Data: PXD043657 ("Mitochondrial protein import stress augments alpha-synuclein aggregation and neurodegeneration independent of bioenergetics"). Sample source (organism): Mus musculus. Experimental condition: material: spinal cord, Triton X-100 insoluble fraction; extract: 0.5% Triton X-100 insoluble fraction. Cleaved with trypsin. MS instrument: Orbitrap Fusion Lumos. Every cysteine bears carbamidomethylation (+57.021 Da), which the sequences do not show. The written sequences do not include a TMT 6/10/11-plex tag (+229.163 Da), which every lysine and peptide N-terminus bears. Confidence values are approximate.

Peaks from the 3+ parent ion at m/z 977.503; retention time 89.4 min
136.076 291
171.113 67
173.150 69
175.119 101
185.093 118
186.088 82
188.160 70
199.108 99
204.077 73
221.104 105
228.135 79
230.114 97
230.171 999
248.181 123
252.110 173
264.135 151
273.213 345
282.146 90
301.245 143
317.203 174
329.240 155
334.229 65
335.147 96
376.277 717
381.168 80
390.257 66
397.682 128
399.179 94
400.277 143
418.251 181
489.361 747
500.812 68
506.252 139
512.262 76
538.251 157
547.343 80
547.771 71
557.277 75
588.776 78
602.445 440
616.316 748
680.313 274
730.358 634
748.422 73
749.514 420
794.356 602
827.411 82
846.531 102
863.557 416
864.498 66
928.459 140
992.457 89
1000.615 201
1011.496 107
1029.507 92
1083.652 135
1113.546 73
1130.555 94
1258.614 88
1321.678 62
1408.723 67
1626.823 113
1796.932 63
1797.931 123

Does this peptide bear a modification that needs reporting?
Yes. Present: oxidation on M3 and oxidation on M15.

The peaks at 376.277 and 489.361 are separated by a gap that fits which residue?
The separation is 113.084, consistent with leucine or isoleucine (L/I) at residue mass 113.084.

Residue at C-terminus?
That is lysine (K).

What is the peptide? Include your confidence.
STM(ox)DNPTTTQYANLM(ox)HNFILK
Estimated confidence: 99%

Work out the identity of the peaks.
136.08	imm(Y)
171.11	int(PT-CO)
186.09	int(AN)
199.11	int(PT)
228.14	int(NL)
230.11	int(TQ)
230.17	whole tag
252.11	int(HN)
317.20	b1
376.28	y1
390.26	a2
399.18	int(HNF)
418.25	b2
489.36	y2
500.81	y6(2+)
512.26	int(HNFI)
602.45	y3
616.32	b4-CH4SO
680.31	b4
730.36	b5-CH4SO
749.51	y4
794.36	b5
827.41	b6-CH4SO
846.53	y5-NH3
863.56	y5
928.46	b7-CH4SO
992.46	b7
1000.62	y6
1029.51	b8-CH4SO
1083.65	y7-CH4SO
1130.56	b9-CH4SO
1258.61	b10-CH4SO
Apparently also in the isolation window: VAFSNQQSYIAAISAR (2+), giving y1 175.12, b2 400.28, b3 547.34, b5 748.42, y8 864.50, y13 1408.72, y15 1626.82